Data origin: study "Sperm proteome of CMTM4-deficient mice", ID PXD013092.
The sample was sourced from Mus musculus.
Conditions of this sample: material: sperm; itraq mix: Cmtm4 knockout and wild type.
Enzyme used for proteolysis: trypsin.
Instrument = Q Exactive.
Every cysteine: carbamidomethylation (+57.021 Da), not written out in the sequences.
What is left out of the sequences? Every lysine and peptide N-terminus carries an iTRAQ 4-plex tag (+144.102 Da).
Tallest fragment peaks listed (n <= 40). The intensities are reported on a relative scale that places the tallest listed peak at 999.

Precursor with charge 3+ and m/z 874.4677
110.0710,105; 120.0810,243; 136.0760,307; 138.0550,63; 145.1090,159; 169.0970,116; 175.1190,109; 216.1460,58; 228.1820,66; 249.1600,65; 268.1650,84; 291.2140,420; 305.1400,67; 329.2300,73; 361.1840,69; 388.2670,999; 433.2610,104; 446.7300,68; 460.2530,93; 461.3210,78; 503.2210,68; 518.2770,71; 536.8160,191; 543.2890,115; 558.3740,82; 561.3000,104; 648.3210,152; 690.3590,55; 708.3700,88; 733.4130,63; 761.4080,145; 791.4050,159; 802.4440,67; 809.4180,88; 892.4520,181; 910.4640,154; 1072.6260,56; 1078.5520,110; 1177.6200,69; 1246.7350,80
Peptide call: SEVTFTTPAVYIYTSGTTGLPK, probability 0.99
Modified residues: only the fixed ones; Formula: C115[13C]6H189N25[15N]2O37; Mass error: -2.6 ppm; Intensity explained: 68%; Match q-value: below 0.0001; Protein's organism: Mus musculus; Measured neutral mass: 2620.381 Da; Order not fixed by the main ion series: S1-E2, P8-A9, Y11-T18, G19-L20
Peak annotations:
mz,ion
291.2140,y1 +K
388.2670,y2 +P
558.3740,y4 +GL
361.1840,b2 +SE
460.2530,b3 +V
561.3000,b4 +T
708.3700,b5 +F
809.4180,b6 +T
910.4640,b7 +T
1078.5520,b9 +PA
1177.6200,b10 +V
543.2890,b4-18
690.3590,b5-18
791.4050,b6-18
892.4520,b7-18
169.0970,int(PA)
268.1650,int(PAV)
120.0810,imm. F
136.0760,imm. Y
145.1090,whole tag